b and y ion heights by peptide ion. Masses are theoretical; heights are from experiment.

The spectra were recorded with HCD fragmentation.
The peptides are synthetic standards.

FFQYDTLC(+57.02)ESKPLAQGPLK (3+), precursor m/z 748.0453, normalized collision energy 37
[147.113, 15] = y1+
[260.197, 4] = y2+
[295.144, 24] = b2+
[357.250, 18] = y3+
[412.255, 5] = y8++
[414.271, 46] = y4+
[423.203, 10] = b3+
[476.303, 1] = y9++
[542.330, 14] = y5+
[584.340, 1] = y11++
[613.367, 28] = y6+
[664.356, 14] = y12++
[720.898, 5] = y13++
[726.451, 7] = y7+
[771.421, 6] = y14++
[823.504, 100] = y8+
[828.935, 6] = y15++
[910.467, 6] = y16++
[951.599, 12] = y9+
[974.496, 1] = y17++
[1038.631, 18] = y10+
[1167.673, 12] = y11+
[1327.704, 19] = y12+
[1440.788, 3] = y13+
[1541.836, 2] = y14+
[1656.863, 1] = y15+

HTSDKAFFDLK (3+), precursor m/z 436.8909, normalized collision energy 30
[147.113, 58] = y1+
[239.114, 33] = b2+
[260.197, 100] = y2+
[320.656, 11] = b6++
[326.146, 2] = b3+
[335.184, 3] = y5++
[375.224, 15] = y3+
[394.190, 5] = b7++
[434.750, 2] = y7++
[441.173, 23] = b4+
[467.725, 3] = b8++
[492.263, 2] = y8++
[522.292, 34] = y4+
[525.238, 20] = b9++
[535.779, 2] = y9++
[569.268, 14] = b5+
[581.780, 2] = b10++
[586.303, 8] = y10++
[640.305, 5] = b6+
[669.361, 35] = y5+
[740.398, 23] = y6+
[787.373, 2] = b7+

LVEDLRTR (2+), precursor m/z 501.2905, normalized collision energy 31
[175.119, 16] = y1+
[213.160, 25] = b2+
[273.180, 100] = y4++
[276.167, 7] = y2+
[330.693, 25] = y5++
[342.202, 3] = b3+
[395.214, 16] = y6++
[432.268, 2] = y3+
[444.749, 25] = y7++
[457.229, 5] = b4+
[545.352, 12] = y4+
[570.313, 1] = b5+
[660.379, 6] = y5+
[726.414, 5] = b6+
[789.421, 19] = y6+
[827.462, 4] = b7+
[888.490, 4] = y7+

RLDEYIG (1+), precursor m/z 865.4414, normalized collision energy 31
[270.192, 19] = b2+
[385.219, 100] = b3+
[514.262, 39] = b4+
[677.325, 34] = b5+
[790.409, 22] = b6+

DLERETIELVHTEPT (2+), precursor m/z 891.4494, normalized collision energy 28
[120.066, 2] = y1+
[217.118, 22] = y2+
[346.161, 3] = y3+
[447.209, 2] = y4+
[493.743, 2] = b8++
[514.262, 1] = b4+
[550.285, 2] = b9++
[584.267, 20] = y5+
[599.819, 2] = b10++
[668.349, 29] = b11++
[683.336, 4] = y6+
[712.873, 2] = y12++
[718.873, 33] = b12++
[783.394, 100] = b13++
[796.420, 2] = y7+
[831.920, 10] = b14++
[833.936, 6] = y14++
[857.436, 3] = b7+
[925.463, 2] = y8+
[986.479, 9] = b8+
[1099.563, 10] = b9+
[1198.631, 34] = b10+
[1335.690, 4] = b11+

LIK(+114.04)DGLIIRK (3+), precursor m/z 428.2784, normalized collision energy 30
[147.113, 14] = y1+
[227.175, 21] = b2+
[265.195, 21] = y4++
[303.214, 17] = y2+
[350.247, 11] = y6++
[407.761, 6] = y7++
[416.298, 100] = y3+
[528.830, 92] = y8++
[584.340, 7] = b4+
[585.372, 62] = y9++
[641.362, 16] = b5+
[642.466, 6] = y5+
[699.488, 32] = y6+
[754.446, 17] = b6+
[814.515, 38] = y7+

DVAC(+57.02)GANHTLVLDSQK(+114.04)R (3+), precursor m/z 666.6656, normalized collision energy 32
[175.119, 19] = y1+
[215.103, 75] = b2+
[286.140, 17] = b3+
[417.257, 5] = y2+
[545.315, 11] = y3+
[632.347, 69] = y4+
[655.862, 8] = y10++
[747.374, 88] = y5+
[776.913, 39] = y13++
[856.928, 48] = y14++
[860.458, 87] = y6+
[892.447, 100] = y15++
[959.527, 49] = y7+
[1039.463, 19] = b10+
[1072.611, 33] = y8+
[1138.531, 11] = b11+
[1173.659, 38] = y9+
[1310.718, 10] = y10+

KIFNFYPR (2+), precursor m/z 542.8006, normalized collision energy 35
[175.119, 4] = y1+
[242.186, 6] = b2+
[272.172, 11] = y2+
[389.255, 2] = b3+
[435.235, 9] = y3+
[582.303, 14] = y4+
[696.346, 23] = y5+
[843.415, 100] = y6+
[956.499, 34] = y7+

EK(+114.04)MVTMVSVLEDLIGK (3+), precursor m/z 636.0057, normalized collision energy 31
[147.113, 6] = y1+
[159.113, 19] = y3++
[204.134, 30] = y2+
[317.218, 16] = y3+
[372.188, 7] = b2+
[394.232, 8] = y7++
[417.696, 4] = b6++
[430.302, 9] = y4+
[443.766, 2] = y8++
[467.230, 4] = b7++
[503.228, 5] = b3+
[510.746, 5] = b8++
[545.329, 19] = y5+
[602.297, 7] = b4+
[616.823, 1] = b10++
[674.372, 60] = y6+
[702.394, 3] = y13++
[703.344, 19] = b5+
[738.857, 2] = b12++
[787.456, 100] = y7+
[834.385, 45] = b6+
[886.524, 22] = y8+
[933.453, 10] = b7+
[973.556, 59] = y9+
[1020.485, 11] = b8+
[1072.625, 8] = y10+
[1119.554, 6] = b9+

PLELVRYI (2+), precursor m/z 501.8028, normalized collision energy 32
[132.102, 6] = y1+
[211.144, 24] = b2+
[295.165, 2] = y2+
[340.187, 14] = b3+
[354.724, 3] = b6++
[451.266, 5] = y3+
[453.271, 5] = b4+
[550.335, 14] = y4+
[663.419, 31] = y5+
[792.461, 100] = y6+
[871.504, 3] = b7+
[905.545, 52] = y7+

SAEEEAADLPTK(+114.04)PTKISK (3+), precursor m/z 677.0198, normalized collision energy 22
[147.113, 3] = y1+
[159.076, 34] = b2+
[288.119, 20] = b3+
[417.162, 10] = b4+
[546.204, 10] = b5+
[557.335, 18] = y9++
[613.877, 18] = y10++
[617.241, 7] = b6+
[671.390, 30] = y11++
[688.278, 2] = b7+
[706.909, 50] = y12++
[742.428, 78] = y13++
[803.305, 4] = b8+
[806.949, 82] = y14++
[871.470, 100] = y15++
[916.389, 2] = b9+
[935.991, 93] = y16++
[971.510, 5] = y17++
[1113.663, 4] = y9+

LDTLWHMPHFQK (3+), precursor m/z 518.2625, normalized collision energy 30
[147.113, 18] = y1+
[229.118, 56] = b2+
[275.171, 13] = y2+
[280.153, 2] = y4++
[328.679, 9] = y5++
[330.166, 23] = b3+
[394.200, 2] = y6++
[422.240, 27] = y3+
[462.729, 39] = y7++
[555.769, 57] = y8++
[559.299, 18] = y4+
[566.274, 2] = b9++
[612.311, 21] = y9++
[656.352, 89] = y5+
[662.835, 59] = y10++
[720.348, 100] = y11++
[787.392, 43] = y6+
[924.451, 41] = y7+
[1110.530, 18] = y8+

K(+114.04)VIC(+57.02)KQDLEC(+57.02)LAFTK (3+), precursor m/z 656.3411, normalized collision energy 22
[147.113, 14] = y1+
[248.160, 11] = y2+
[342.214, 17] = b2+
[395.229, 11] = y3+
[436.245, 5] = b6++
[455.298, 12] = b3+
[466.266, 10] = y4+
[491.257, 5] = y8++
[493.758, 26] = b7++
[550.300, 33] = b8++
[579.350, 10] = y5+
[614.821, 20] = b9++
[615.328, 17] = b4+
[676.848, 7] = y11++
[694.837, 10] = b10++
[739.381, 29] = y6+
[743.423, 7] = b5+
[751.379, 9] = b11++
[756.863, 29] = y12++
[786.897, 18] = b12++
[813.405, 100] = y13++
[860.431, 11] = b13++
[868.423, 41] = y7+
[910.955, 10] = b14++
[981.507, 17] = y8+
[986.509, 9] = b7+
[1096.534, 16] = y9+

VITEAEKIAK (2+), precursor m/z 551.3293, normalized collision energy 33
[147.113, 12] = y1+
[213.160, 30] = b2+
[218.150, 7] = y2+
[314.207, 4] = b3+
[331.234, 7] = y3+
[394.729, 1] = y7++
[445.253, 21] = y8++
[459.329, 11] = y4+
[501.795, 9] = y9++
[514.287, 2] = b5+
[588.372, 7] = y5+
[643.330, 2] = b6+
[659.409, 31] = y6+
[771.425, 2] = b7+
[788.451, 20] = y7+
[884.509, 2] = b8+
[889.499, 100] = y8+
[955.546, 1] = b9+
[1002.583, 7] = y9+